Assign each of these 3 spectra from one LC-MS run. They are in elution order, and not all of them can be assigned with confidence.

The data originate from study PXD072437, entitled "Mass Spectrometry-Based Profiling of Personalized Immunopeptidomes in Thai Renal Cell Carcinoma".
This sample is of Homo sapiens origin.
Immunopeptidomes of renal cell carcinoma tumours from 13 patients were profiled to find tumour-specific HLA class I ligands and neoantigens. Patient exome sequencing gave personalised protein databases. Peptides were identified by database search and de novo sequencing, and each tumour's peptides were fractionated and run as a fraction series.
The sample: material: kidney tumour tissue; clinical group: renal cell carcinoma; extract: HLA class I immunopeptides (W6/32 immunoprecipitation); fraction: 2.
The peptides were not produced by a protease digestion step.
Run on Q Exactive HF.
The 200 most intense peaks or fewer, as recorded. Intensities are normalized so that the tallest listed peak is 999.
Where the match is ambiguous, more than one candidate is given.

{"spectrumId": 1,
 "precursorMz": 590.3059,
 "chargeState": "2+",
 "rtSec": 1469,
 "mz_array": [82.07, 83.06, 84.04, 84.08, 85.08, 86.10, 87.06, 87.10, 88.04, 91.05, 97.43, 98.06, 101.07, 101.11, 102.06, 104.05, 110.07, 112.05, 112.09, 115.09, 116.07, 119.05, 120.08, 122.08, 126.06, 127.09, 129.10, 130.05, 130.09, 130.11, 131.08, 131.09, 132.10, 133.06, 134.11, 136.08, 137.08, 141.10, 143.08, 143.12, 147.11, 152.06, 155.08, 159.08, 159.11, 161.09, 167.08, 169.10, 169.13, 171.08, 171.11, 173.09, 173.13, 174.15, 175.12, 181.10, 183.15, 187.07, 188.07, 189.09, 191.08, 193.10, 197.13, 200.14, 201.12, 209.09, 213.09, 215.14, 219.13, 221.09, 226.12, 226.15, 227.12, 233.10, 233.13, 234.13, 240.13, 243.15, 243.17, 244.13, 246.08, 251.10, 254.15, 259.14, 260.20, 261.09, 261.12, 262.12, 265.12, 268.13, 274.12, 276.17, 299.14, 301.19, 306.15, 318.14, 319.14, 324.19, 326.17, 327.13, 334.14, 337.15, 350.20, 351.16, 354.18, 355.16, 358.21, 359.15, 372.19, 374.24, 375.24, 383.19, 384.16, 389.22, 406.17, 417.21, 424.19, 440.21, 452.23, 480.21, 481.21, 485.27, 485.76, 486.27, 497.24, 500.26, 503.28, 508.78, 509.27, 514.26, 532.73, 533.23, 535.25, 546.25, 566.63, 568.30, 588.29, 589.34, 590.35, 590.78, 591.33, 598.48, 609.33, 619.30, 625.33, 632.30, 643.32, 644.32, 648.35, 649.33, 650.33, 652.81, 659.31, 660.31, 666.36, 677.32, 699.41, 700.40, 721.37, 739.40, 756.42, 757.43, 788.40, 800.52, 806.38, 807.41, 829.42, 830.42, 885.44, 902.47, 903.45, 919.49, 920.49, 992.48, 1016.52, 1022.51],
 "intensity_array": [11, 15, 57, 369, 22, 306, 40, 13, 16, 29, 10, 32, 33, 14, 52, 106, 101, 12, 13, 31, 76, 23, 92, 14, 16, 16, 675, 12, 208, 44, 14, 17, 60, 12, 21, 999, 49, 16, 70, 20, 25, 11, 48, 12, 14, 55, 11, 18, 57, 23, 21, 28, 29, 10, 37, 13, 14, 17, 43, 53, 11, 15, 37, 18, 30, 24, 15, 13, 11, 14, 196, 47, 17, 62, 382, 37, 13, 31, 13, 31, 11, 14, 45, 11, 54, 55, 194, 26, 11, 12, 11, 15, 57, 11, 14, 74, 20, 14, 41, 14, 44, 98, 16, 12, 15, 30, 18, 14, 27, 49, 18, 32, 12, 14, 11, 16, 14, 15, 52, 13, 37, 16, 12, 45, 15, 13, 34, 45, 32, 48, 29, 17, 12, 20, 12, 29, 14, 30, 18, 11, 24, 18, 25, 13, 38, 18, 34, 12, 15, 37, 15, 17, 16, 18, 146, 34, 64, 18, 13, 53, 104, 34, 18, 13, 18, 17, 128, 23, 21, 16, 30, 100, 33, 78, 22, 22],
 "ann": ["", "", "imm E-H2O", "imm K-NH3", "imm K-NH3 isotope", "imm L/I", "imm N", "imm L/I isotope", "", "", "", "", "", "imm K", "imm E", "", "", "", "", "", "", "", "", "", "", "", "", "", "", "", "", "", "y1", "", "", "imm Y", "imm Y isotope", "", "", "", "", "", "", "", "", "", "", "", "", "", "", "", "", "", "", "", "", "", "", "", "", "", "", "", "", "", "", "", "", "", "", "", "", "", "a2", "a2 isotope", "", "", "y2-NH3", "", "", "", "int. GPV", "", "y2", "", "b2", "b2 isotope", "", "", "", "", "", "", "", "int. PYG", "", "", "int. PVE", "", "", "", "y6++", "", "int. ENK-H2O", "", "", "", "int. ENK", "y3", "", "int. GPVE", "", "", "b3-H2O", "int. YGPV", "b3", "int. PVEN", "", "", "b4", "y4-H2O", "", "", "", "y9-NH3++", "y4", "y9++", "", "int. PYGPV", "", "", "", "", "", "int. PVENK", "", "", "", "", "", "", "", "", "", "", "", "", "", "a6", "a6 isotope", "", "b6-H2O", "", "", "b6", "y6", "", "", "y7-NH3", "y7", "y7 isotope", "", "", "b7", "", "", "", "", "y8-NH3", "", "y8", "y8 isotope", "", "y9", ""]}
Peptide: YPYGPVENKI
Estimated confidence: very high, 98%
Chemical formula: C56H82N12O16; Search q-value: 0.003; Precursor neutral mass: 1178.597 Da

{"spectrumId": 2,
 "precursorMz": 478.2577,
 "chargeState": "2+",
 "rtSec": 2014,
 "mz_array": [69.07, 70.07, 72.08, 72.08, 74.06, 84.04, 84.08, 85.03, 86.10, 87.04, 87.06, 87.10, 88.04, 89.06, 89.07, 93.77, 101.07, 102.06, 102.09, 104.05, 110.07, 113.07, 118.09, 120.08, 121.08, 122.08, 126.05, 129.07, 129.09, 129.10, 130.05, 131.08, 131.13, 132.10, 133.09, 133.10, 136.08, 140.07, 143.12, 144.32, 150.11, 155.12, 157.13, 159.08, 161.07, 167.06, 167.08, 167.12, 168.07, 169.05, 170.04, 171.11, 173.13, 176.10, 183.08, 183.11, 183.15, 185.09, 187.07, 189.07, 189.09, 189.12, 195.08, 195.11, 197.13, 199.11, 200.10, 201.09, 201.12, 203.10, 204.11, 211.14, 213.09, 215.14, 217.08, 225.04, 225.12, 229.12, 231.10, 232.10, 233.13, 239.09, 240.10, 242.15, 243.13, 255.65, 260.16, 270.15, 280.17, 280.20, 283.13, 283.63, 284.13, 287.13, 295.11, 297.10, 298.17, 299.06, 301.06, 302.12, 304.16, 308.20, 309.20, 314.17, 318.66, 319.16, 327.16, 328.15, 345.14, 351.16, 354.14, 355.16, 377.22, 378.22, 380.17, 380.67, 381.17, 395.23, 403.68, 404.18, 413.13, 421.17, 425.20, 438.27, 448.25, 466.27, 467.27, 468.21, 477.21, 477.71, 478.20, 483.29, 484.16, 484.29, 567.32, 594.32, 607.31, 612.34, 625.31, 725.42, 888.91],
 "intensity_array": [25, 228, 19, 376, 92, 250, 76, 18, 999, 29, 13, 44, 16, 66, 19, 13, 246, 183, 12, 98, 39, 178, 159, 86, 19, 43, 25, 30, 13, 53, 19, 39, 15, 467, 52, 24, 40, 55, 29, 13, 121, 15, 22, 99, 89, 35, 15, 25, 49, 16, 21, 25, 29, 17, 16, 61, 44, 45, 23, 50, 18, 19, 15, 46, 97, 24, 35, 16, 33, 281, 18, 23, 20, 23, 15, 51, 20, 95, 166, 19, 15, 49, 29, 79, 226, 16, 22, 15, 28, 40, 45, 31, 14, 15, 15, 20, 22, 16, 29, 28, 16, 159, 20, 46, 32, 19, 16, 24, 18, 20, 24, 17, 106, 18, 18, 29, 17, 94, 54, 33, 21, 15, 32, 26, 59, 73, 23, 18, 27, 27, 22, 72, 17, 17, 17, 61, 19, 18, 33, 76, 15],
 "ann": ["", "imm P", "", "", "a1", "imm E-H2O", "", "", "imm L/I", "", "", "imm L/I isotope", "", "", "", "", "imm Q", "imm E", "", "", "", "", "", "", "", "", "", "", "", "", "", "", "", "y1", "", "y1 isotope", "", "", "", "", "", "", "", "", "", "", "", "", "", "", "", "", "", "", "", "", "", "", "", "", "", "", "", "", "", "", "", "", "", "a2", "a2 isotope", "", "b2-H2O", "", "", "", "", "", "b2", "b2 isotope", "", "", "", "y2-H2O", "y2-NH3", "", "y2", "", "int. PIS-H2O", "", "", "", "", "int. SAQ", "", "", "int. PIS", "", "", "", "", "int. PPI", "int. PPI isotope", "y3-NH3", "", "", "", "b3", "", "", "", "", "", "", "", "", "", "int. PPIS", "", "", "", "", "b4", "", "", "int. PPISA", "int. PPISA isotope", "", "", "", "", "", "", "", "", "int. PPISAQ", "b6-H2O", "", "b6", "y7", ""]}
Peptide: TEPPISAQL
Estimated confidence: high, 95%
Chemical formula: C42H70N10O15; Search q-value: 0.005; Precursor neutral mass: 954.501 Da

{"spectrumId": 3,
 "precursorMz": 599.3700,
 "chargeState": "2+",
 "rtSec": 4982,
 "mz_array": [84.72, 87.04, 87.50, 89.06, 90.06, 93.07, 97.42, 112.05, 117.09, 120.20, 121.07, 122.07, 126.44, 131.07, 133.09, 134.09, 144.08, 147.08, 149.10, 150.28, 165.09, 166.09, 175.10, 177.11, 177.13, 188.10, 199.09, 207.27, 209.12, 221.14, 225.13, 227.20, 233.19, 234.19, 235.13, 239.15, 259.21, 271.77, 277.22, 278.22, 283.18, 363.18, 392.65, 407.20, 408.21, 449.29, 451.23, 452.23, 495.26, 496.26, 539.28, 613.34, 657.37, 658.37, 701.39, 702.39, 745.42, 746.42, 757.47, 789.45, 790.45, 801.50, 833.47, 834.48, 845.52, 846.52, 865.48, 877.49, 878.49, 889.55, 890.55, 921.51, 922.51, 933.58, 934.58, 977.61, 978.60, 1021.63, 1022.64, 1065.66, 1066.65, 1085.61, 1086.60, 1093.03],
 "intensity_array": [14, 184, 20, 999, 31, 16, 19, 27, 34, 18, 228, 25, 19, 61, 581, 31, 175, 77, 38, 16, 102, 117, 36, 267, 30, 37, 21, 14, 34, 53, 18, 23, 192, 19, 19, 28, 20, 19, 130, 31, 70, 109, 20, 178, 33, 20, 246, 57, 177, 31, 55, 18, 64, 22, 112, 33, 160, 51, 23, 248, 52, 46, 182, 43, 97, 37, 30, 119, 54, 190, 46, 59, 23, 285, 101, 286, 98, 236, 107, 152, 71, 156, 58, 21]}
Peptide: no confident match
Precursor neutral mass: 1196.725 Da